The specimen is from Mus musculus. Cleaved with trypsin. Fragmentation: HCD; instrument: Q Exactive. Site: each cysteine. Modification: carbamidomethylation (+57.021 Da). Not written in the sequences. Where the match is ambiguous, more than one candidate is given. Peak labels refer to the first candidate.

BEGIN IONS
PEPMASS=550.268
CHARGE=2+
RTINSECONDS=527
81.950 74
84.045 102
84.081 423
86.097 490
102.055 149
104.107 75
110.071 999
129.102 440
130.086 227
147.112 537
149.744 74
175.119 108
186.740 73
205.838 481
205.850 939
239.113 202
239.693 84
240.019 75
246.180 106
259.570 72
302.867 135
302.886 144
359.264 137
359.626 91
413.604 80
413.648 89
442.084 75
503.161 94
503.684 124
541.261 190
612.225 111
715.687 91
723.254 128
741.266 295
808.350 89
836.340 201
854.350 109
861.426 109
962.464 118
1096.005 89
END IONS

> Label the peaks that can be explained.
147.11 y1+ +K, 246.18 y2+ +V, 359.26 y3+ +L, 962.46 y8+, 239.11 b2+ +HT, 612.23 b5+ +DQ[Deamidated]E, 741.27 b6+ +E, 854.35 b7+ +L, 129.10 y1-H2O+, 130.09 y1-NH3+, 723.25 b6-H2O+, 836.34 b7-H2O+, 541.26 precursor-H2O++, 503.16 int DQ[Deamidated]EE, 84.05 E-H2O immonium, 84.08 K-NH3 immonium, 86.10 L/I immonium, 102.06 E immonium, 110.07 H immonium

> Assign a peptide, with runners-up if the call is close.
#1 HTDQ[Deamidated]EELVK [95%]

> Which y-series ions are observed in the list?
y1, y2, y3 and y8.